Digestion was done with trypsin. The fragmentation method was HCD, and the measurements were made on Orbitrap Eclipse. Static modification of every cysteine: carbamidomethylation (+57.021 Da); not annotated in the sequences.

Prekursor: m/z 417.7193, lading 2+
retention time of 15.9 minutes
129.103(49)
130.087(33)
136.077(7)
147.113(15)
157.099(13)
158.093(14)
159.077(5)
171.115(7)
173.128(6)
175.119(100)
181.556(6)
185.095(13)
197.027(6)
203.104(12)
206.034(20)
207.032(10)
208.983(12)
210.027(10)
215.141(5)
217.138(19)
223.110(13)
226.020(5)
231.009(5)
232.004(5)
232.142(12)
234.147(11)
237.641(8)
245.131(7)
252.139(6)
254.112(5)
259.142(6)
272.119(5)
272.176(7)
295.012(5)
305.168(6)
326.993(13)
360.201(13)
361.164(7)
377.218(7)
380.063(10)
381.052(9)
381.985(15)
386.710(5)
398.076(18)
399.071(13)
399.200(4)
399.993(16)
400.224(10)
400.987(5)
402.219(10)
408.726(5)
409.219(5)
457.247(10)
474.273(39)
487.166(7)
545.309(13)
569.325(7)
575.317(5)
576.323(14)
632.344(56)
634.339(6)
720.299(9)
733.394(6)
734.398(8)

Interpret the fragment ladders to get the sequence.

The neutral mass of the precursor (m/z 417.7193, 2+) is 833.424 Da.

Stepping through the y ions from the C-terminus, beginning from water plus a proton (19.018):
y1 175.119: +156.101 = R
y3 377.218: +202.099 = a mass that would fit T + T
y4 474.273: +97.055 = P
y5 545.309: +71.036 = A
y6 632.344: +87.035 = S
y7 733.394: +101.050 = T
Final y -> MH+: 101.04 = T

From these steps alone: TTSAP(202.099 Da)R.

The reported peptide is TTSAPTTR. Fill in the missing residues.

Gap 202.099 -> TT (202.095)
Whole peptide: calculated 833.424 Da, measured 833.424.

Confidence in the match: high
Marked peaks: {"158.093": "y1-NH3", "175.119": "y1", "185.095": "b2-H2O", "203.104": "b2", "237.641": "y4++", "259.142": "y2-NH3", "377.218": "y3", "457.247": "y4-NH3", "474.273": "y4", "545.309": "y5", "632.344": "y6", "733.394": "y7"}